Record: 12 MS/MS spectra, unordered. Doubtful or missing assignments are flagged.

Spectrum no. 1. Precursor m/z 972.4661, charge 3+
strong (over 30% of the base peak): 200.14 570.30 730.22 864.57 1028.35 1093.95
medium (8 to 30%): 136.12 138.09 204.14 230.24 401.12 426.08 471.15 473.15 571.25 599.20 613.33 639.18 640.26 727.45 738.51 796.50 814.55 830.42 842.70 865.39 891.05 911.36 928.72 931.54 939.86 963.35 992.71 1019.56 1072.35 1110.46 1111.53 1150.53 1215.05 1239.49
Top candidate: no confident match

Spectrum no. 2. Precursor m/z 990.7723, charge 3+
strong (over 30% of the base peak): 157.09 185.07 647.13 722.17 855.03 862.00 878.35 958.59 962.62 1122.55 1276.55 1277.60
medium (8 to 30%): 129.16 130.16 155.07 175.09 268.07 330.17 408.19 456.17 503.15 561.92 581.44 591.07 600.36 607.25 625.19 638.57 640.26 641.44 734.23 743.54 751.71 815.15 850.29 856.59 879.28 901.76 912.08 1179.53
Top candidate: unassigned

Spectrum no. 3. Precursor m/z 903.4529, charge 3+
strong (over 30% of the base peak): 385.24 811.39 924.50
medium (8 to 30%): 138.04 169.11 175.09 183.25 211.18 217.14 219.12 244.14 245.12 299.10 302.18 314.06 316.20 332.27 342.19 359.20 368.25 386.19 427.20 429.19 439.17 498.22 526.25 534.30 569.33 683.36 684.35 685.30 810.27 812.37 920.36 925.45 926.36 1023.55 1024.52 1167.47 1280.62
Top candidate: AM[Oxidation]IDSGASGNFIDQDFVIQNAIPLR
Match probability: 99%
Other possibilities: n/a
Modifications: oxidation on M2 | Molecular formula: C118H186N32O39S
What each peak is: y1 (175.09) | y3 (385.24) | y4 (498.22) | y5 (569.33) | y6 (683.36) | y6++ (342.19) | y7 (811.39) | y8 (924.50) | y9 (1023.55) | b2 (219.12) | b10 (920.36) | y3-NH3 (368.25) | b3-H2O (314.06) | b4-H2O (429.19) | b5 or b11++ (534.30) | y3 isotope (386.19) | y6 isotope (684.35) | y7 isotope (812.37) | y8 isotope (925.45) | y9 isotope (1024.52)

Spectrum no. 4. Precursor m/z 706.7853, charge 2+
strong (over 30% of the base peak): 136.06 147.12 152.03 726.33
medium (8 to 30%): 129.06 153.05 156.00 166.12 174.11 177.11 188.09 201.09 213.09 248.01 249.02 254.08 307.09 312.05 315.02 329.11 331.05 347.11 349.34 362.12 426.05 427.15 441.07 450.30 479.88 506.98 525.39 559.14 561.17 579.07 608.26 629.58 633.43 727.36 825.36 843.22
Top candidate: GSES[Phospho]M[Oxidation]VFETTTK
Match probability: 60%
Other possibilities: GS[Phospho]ESM[Oxidation]VFETTTK, probability 40%
Same sequence; the site is what is uncertain.
What each peak is for the leading candidate: y1 (147.12) | y2 (248.01) | y3 (349.34) | y4 (450.30) | y5 (579.07) | y6 (726.33) | y7 (825.36) | b4 (441.07) | y1-H2O (129.06) | y3-H2O (331.05) | y5-H2O or y9-H2O++ (561.17) | y6 isotope (727.36)

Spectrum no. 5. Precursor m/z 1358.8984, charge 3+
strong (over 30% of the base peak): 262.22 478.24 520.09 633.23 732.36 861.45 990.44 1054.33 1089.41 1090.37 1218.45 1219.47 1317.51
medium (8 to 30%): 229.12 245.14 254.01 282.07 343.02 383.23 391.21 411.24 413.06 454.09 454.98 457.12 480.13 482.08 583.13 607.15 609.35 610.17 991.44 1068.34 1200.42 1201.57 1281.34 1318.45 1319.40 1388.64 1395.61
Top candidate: not identified

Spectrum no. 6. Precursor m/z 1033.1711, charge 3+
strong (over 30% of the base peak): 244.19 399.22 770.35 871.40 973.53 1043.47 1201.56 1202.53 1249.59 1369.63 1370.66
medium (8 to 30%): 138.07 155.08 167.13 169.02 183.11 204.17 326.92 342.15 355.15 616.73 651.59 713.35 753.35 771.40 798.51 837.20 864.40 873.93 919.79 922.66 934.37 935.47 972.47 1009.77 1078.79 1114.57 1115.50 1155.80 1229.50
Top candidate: unknown

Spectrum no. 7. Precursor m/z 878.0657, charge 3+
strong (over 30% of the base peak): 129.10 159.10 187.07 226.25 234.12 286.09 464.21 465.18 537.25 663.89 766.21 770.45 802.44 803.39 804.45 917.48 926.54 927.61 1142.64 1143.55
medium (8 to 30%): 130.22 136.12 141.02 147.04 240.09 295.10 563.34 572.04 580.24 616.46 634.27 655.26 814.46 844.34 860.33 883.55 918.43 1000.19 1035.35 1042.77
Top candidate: GEVAEM[Oxidation]FSYEESNPKDPAAVTESK picked at isotope +1
Match probability: 98%
Other possibilities: n/a
Modifications: oxidation on M6 | Molecular formula: C112H171N27O44S
What each peak is: y1 (147.04) | y2 (234.12) | y4 (464.21) | y5 (563.34) | y6 (634.27) | y8 (802.44) | y9 (917.48) | y11 (1142.64) | y11++ (572.04) | y17++ (926.54) | y18++ (1000.19) | b2 (187.07) | b3 (286.09) | b10++ (580.24) | b19++ (1035.35) | y1-H2O (129.10) | a2 (159.10) | imm Y (136.12) | y8 isotope (803.39) | y9 isotope (918.43)

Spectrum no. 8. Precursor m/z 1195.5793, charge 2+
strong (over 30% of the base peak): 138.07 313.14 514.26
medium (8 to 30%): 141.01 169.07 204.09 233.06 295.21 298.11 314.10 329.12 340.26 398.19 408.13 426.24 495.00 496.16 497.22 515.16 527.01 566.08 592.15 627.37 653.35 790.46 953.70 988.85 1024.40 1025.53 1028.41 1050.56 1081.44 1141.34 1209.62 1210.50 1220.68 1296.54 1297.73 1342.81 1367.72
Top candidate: unknown

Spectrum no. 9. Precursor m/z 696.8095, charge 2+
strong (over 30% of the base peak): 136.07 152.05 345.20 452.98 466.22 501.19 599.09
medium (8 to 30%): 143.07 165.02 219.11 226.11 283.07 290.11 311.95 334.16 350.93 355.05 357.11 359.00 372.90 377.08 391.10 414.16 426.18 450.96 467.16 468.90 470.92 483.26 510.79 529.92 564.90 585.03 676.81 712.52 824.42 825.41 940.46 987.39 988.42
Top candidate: AAM[Oxidation]YDIISS[Phospho]PTK
Match probability: 90%
Other possibilities: AAM[Oxidation]YDIIS[Phospho]SPTK, probability 5%
Same sequence; the site is what is uncertain.
Modifications: oxidation on M3 and phosphorylation on S9 | Molecular formula: C57H94N13O23PS
What each peak is for the leading candidate: y3 (345.20) | y5 (599.09) | y7 (825.41) | y8 (940.46) | y8++ (470.92) | b2 (143.07) | b3 (290.11) | b4 (452.98) | y4-H3PO4 (414.16) | y5-H3PO4 (501.19) | imm Y (136.07)

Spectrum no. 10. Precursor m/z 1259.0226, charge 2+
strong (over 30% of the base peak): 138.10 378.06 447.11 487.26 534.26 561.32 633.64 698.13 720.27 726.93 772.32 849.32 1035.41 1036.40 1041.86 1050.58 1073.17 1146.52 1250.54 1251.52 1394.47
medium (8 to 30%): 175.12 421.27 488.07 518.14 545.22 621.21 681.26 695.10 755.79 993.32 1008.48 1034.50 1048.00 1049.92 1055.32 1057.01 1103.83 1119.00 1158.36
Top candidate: no peptide assigned

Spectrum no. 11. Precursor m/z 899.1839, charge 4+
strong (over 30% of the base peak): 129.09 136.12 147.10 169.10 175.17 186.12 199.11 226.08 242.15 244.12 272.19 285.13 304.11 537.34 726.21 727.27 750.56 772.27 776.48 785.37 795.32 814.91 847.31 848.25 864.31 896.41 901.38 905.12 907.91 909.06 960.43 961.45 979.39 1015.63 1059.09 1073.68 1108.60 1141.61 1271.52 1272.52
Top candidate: no confident match

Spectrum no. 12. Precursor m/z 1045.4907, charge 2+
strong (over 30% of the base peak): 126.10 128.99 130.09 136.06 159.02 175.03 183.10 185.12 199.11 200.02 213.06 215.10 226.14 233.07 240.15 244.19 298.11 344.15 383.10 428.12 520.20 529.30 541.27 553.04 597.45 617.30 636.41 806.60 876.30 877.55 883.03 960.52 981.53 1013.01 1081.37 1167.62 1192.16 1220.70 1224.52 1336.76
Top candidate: unidentified

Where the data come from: Derived from Mus musculus. The instrument used was Orbitrap Fusion Lumos. Fragment m/z values are accurate only to about 0.5.